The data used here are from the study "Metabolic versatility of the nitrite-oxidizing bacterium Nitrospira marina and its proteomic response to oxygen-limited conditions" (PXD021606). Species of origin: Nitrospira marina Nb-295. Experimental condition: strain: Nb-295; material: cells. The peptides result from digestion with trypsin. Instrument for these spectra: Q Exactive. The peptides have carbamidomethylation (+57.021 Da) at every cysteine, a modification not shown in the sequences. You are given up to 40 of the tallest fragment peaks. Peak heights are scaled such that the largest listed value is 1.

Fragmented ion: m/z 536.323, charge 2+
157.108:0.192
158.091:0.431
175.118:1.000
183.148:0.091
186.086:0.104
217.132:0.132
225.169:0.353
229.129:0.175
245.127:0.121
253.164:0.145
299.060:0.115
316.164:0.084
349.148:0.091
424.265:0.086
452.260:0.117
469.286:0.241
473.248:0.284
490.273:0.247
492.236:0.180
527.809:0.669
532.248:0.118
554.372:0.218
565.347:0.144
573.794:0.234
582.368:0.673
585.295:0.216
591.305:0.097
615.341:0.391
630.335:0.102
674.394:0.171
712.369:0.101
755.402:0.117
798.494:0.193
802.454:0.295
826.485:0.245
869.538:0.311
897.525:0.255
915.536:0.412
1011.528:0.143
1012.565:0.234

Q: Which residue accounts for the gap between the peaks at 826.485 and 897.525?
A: A residue mass of 71.037, that of alanine (A), matches the observed gap of 71.040.

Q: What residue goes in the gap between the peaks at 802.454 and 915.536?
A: Gap: 113.082 | Match: leucine or isoleucine (L/I) | Residue mass: 113.084

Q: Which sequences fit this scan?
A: RLQALPFAR, probability 99%

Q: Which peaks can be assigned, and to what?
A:
y1 175.12
y4 490.27
y6 674.39
y7 802.45
y8 915.54
b4 469.29
b5 582.37
b7 826.49
b8 897.53
y1-H2O 157.11
y1-NH3 158.09
y2-NH3 229.13
y4-NH3 473.25
b2-NH3 253.16
b4-NH3 452.26
b5-NH3 565.35
a5 554.37
a7 798.49
precursor-NH3^2 527.81
int. PF-CO 217.13
int. PF 245.13
int. PFA 316.16

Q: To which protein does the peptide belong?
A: RNA polymerase-binding transcription factor DksA (NITMOv2_2359, A0A0K2GD30, Nitrospira moscoviensis), residues 103 to 111.